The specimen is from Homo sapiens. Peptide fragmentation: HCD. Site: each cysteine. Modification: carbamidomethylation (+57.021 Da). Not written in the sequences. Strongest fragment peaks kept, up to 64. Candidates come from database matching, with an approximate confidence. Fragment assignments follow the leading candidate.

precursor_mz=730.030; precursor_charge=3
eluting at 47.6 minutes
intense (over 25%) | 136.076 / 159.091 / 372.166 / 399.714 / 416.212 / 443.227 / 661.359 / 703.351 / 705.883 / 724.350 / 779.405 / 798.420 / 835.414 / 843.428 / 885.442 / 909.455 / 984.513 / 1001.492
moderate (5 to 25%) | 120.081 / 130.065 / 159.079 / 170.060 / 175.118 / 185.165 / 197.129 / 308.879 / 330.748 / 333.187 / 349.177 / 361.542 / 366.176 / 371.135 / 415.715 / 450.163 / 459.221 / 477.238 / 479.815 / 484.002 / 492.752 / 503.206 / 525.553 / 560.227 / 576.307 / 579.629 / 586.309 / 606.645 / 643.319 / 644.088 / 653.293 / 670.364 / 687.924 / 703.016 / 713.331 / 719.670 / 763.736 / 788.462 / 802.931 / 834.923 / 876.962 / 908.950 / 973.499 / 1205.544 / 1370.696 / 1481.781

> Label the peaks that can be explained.
| m/z | ion |
|---|---|
| 175.12 | y1 |
| 333.19 | y3 |
| 661.36 | y7 |
| 798.42 | y8 |
| 399.71 | y8(2+) |
| 885.44 | y9 |
| 443.23 | y9(2+) |
| 984.51 | y10 |
| 492.75 | y10(2+) |
| 670.36 | y13(2+) |
| 705.88 | y14(2+) |
| 779.41 | y15(2+) |
| 843.43 | y16(2+) |
| 908.95 | y17(2+) |
| 1001.49 | y19(2+) |
| 372.17 | b3 |
| 503.21 | b4 |
| 834.92 | y16-17(2+) |
| 724.35 | parent-17(3+) |
| 159.09 | imm W |

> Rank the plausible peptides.
  WGQMQM[Oxidation]AELLVSHGASLSAR - highly likely